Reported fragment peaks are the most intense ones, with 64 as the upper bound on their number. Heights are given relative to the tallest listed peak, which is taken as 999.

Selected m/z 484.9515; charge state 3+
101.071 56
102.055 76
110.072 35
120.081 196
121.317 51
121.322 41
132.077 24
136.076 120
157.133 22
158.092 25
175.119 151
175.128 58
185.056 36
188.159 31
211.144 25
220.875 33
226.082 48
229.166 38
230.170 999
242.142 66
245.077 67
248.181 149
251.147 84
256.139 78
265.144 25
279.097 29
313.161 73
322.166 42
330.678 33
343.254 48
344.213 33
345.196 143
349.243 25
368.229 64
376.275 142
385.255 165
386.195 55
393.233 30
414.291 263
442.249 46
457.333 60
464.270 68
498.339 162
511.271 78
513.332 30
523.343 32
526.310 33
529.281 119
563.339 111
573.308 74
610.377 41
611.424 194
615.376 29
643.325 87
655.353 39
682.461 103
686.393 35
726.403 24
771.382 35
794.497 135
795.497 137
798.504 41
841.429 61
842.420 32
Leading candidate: [+229.1629]-DPSNQAILPLR
Confidence: 99%
Competing matches: none
Modified residues: a TMT 6/10/11-plex tag on the N-terminus; Molecular formula: C61[13C]4H110N17[15N]O19; Precursor error: +1.9 ppm; Bond coverage: 9 of 10; Protein: DNA gyrase subunit B (gyrB, A0A6P1ZNB8); Organism: Oceanidesulfovibrio marinus; Precursor neutral mass: 1451.833 Da
Interpreted peaks: 175.12 [y1], 385.26 [y3], 498.34 [y4], 611.42 [y5], 682.46 [y6], 345.20 [b1], 442.25 [b2], 529.28 [b3], 643.33 [b4], 771.38 [b5], 842.42 [b6], 158.09 [y1-NH3], 368.23 [y3-NH3], 511.27 [b3-H2O], 101.07 [imm. Q], 230.17 [cleaved tag]

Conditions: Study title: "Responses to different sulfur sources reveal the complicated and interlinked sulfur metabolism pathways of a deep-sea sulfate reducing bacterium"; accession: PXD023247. The sample was taken from Oceanidesulfovibrio marinus. Sample details: run type: fraction series; strain: CS1; material: cells. Proteolytic enzyme: trypsin. The measurements used Q Exactive Plus as the mass spectrometer and HCD for fragmentation.